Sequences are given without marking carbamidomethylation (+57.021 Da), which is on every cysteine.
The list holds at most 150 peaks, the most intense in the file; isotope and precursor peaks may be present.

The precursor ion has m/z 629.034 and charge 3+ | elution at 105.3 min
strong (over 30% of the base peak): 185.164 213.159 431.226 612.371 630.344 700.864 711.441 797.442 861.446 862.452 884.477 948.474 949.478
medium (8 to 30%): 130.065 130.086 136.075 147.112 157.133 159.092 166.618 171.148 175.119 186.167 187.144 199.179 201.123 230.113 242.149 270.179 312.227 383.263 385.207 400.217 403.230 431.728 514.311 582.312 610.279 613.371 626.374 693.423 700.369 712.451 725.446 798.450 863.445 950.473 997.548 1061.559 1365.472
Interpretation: VLVVATGALLSPTM(ox)IQQK (confidence 0.90)
Elemental formula: C84H149N21O25S; Calculated monoisotopic mass: 1884.0754 Da; Intensity explained: 67%; Bond coverage: 8 of 17; Source protein: Stage V sporulation protein AD (BATR1942_09985, A0ABM5LYG5); Taxon: Bacillus atrophaeus; Measured neutral mass: 1884.080 Da
Interpreted peaks: 130.086: y1-NH3; 147.112: y1; 185.164: a2; 186.167: a2+i; 201.123: int LS; 213.159: b2; 230.113: int ATG; 242.149: int IQ; 270.179: int VVA; 312.227: b3; 383.263: int LVVA; 403.230: y3; 431.226: y7²⁺; 431.728: y7²⁺+i; 693.423: b8-H2O; 711.441: b8; 797.442: y7-CH4SO; 798.450: y7-CH4SO+i; 861.446: y7; 862.452: y7+i; 884.477: y8-CH4SO; 948.474: y8; 949.478: y8+i; 950.473: y8+2i; 1061.559: y9

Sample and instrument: Sample species: Bacillus atrophaeus ATCC 9372. Sample conditions: strain: ATCC 9372; material: spores; extract: SDS-PAGE single band, trypsin digest. Digested with trypsin. Acquired on Q Exactive HF.